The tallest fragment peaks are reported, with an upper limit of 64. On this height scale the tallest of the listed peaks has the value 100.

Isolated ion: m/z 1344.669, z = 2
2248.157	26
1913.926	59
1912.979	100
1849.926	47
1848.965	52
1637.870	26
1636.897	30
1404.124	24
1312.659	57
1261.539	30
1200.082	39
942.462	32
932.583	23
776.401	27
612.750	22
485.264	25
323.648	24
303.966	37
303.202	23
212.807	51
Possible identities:
1. TAIQAAGYPDKVVIGM[Oxidation]DVAASEFYR [tentative]
Measured neutral mass: 2687.323 Da
What each peak is:
  1912.979 y17
  1312.659 p-CH4SO++
  942.462 y8
  1261.539 y11
  776.401 b8
  485.264 b5

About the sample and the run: Sample: Mus musculus. Digestion protease: trypsin. Instrument and fragmentation method: Q Exactive HF, HCD.